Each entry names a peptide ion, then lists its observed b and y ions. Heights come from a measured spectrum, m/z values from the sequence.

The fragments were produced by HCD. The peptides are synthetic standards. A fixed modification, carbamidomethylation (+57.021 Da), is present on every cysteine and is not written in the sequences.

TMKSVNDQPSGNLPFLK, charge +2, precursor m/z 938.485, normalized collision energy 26
1) 1515.780, 24 [y14]
2) 1428.748, 10 [y13]
3) 1372.653, 10 [b13]
4) 1329.680, 33 [y12]
5) 1215.637, 12 [y11]
6) 1100.610, 37 [y10]
7) 972.551, 100 [y9]
8) 904.419, 47 [b8]
9) 865.433, 8 [b16^2]
10) 822.441, 55 [y15^2]
11) 776.361, 43 [b7]
12) 661.334, 10 [b6]
13) 547.291, 22 [b5]
14) 504.318, 75 [y4]
15) 448.222, 10 [b4]
16) 361.190, 8 [b3]
17) 147.113, 14 [y1]

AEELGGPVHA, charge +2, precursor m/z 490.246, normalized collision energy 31
1) 779.405, 32 [y8]
2) 650.362, 50 [y7]
3) 537.278, 100 [y6]
4) 480.257, 24 [y5]
5) 423.235, 16 [y4]
6) 330.130, 64 [b3]
7) 269.143, 9 [y6^2]
8) 227.114, 66 [y2]
9) 201.087, 83 [b2]

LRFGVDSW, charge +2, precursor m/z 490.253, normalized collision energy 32
1) 866.416, 3 [y7]
2) 775.410, 41 [b7]
3) 688.378, 100 [b6]
4) 573.351, 18 [b5]
5) 474.282, 7 [b4]
6) 417.261, 2 [b3]
7) 344.692, 1 [b6^2]
8) 292.129, 21 [y2]
9) 270.192, 9 [b2]
10) 205.097, 47 [y1]

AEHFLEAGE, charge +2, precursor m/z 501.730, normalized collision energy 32
1) 855.400, 11 [b8]
2) 798.378, 15 [b7]
3) 727.341, 44 [b6]
4) 598.298, 40 [b5]
5) 485.214, 56 [b4]
6) 338.146, 65 [b3]
7) 276.119, 8 [y3]
8) 205.082, 93 [y2]
9) 201.087, 6 [b2]
10) 148.060, 100 [y1]

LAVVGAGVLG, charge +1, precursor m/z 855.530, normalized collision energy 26
1) 780.498, 56 [b9]
2) 671.409, 4 [y8]
3) 667.414, 100 [b8]
4) 572.340, 14 [y7]
5) 568.345, 42 [b7]
6) 511.324, 20 [b6]
7) 473.272, 15 [y6]
8) 440.287, 6 [b5]
9) 383.265, 7 [b4]
10) 284.197, 5 [b3]
11) 189.123, 2 [y2]

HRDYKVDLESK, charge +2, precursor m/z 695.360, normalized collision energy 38
1) 1156.575, 35 [b9]
2) 1096.552, 5 [y9]
3) 1027.532, 12 [b8]
4) 981.525, 4 [y8]
5) 914.448, 100 [b7]
6) 818.462, 2 [y7]
7) 799.421, 16 [b6]
8) 700.353, 31 [b5]
9) 690.367, 5 [y6]
10) 626.830, 3 [y10^2]
11) 622.307, 9 [b10^2]
12) 591.298, 14 [y5]
13) 578.791, 19 [b9^2]
14) 572.258, 16 [b4]
15) 514.270, 17 [b8^2]
16) 476.271, 25 [y4]
17) 457.728, 41 [b7^2]
18) 409.194, 25 [b3]
19) 400.214, 9 [b6^2]
20) 363.187, 15 [y3]
21) 350.680, 10 [b5^2]
22) 294.167, 20 [b2]
23) 234.145, 100 [y2]
24) 147.113, 29 [y1]

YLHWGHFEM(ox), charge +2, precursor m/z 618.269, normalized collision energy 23
1) 1070.484, 14 [b8]
2) 959.383, 21 [y7]
3) 941.442, 12 [b7]
4) 822.324, 31 [y6]
5) 794.373, 12 [b6]
6) 657.314, 3 [b5]
7) 636.245, 14 [y5]
8) 600.293, 7 [b4]
9) 579.223, 3 [y4]
10) 536.737, 11 [y8^2]
11) 535.746, 28 [b8^2]
12) 480.195, 100 [y7^2]
13) 442.164, 11 [y3]
14) 414.214, 30 [b3]
15) 295.096, 9 [y2]
16) 277.155, 7 [b2]
17) 166.053, 18 [y1]